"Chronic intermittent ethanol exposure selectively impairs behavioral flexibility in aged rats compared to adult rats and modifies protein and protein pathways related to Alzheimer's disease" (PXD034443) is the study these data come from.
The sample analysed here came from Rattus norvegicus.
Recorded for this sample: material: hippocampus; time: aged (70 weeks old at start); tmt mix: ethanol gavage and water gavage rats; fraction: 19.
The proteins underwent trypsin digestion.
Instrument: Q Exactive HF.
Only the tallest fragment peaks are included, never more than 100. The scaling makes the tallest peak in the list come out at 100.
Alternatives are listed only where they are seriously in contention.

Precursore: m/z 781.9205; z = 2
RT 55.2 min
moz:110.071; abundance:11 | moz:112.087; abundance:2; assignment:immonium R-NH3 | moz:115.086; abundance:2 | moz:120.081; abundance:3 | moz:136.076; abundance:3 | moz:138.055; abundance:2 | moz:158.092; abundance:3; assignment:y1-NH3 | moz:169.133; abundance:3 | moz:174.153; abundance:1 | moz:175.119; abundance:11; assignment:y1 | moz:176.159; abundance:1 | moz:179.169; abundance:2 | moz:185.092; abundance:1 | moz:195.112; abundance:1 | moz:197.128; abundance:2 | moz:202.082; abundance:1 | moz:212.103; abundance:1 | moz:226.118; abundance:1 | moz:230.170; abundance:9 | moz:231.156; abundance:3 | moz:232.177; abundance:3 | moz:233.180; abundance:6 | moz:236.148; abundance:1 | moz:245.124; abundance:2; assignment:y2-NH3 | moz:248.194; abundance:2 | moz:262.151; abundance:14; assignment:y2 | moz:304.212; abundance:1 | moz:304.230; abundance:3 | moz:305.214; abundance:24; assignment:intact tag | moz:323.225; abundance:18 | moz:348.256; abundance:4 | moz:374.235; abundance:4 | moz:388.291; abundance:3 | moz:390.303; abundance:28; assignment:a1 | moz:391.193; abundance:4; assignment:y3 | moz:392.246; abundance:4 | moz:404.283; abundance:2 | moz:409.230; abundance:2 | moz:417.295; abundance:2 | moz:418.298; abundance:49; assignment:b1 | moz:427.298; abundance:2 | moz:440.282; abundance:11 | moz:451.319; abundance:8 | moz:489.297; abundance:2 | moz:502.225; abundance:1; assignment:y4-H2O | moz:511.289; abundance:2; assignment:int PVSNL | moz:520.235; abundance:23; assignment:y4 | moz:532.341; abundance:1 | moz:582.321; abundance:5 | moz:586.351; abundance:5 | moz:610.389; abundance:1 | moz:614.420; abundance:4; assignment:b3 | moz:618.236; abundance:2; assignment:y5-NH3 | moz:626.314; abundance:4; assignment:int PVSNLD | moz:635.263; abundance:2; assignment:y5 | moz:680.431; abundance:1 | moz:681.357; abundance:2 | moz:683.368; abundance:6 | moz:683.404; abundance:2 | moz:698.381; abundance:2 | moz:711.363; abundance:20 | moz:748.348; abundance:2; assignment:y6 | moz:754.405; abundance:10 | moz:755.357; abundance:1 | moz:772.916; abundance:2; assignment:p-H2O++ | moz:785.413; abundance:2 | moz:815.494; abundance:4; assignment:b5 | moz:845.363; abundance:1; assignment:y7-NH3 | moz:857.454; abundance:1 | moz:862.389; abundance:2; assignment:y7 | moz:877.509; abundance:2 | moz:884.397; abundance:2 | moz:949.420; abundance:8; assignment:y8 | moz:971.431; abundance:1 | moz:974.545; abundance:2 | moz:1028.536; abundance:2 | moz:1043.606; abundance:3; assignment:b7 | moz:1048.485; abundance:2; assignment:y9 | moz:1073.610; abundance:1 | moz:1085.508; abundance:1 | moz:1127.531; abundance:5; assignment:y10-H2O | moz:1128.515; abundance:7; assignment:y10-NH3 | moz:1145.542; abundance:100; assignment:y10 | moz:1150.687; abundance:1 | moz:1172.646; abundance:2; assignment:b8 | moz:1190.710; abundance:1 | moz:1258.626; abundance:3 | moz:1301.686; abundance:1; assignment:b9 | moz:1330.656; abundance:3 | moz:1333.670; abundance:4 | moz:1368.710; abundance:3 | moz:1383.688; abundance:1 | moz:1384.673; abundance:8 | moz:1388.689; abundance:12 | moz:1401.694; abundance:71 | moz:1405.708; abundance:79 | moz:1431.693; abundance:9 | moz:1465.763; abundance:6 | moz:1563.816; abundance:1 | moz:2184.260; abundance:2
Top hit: [TMTpro]-IPVSNLDEESR
How sure: confident
Modifications: a TMTpro tag on the N-terminus
Calculated monoisotopic mass: 1561.8272 Da
Mass error: -0.5 ppm
Intensity explained: 44%
Bond coverage: 10 of 10
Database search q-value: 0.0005
Species: Rattus norvegicus
Neutral mass: 1561.826 Da